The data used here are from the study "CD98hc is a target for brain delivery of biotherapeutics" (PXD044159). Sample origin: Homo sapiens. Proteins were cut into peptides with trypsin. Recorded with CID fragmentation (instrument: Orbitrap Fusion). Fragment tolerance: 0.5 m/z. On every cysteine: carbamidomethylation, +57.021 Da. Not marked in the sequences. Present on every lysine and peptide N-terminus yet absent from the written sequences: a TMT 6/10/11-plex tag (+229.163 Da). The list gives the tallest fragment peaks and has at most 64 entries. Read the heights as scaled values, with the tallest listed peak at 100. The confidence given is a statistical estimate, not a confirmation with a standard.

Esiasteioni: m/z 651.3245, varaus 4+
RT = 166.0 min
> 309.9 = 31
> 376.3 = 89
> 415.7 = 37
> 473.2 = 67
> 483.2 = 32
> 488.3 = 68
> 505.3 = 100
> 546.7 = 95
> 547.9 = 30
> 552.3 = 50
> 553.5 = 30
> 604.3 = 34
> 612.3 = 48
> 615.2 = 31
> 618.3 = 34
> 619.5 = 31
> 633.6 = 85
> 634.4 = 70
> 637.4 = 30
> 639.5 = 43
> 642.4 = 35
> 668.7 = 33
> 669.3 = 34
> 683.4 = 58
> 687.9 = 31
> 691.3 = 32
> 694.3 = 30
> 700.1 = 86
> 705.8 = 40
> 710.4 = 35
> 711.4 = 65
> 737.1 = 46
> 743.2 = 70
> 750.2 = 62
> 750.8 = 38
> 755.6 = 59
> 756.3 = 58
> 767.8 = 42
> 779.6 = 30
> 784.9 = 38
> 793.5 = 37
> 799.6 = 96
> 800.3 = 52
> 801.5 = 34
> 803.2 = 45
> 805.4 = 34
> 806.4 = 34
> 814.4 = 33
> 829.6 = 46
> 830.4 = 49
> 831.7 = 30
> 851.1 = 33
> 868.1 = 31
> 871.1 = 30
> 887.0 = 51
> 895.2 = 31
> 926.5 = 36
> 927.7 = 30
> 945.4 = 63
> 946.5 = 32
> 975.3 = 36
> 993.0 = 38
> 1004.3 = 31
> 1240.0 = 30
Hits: {"GPVEAFDFDEYQPEMLEK": "very high"}
Mods: only the fixed ones
Calculated monoisotopic mass: 2601.2715 Da
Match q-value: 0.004
Precursor neutral mass: 2601.269 Da
Order taken from the database: G1-E4, P13-M15
What each peak is: 376.3 -> y1; 505.3 -> y2; 618.3 -> y3; 756.3 -> y10++; 829.6 -> y11++; 887.0 -> y12++; 612.3 -> b4; 683.4 -> b5; 830.4 -> b6; 945.4 -> b7; 604.3 -> b9++; 668.7 -> b10++; 750.8 -> b11++; 814.4 -> b12++; 993.0 -> b15++; 946.5 -> b7 13C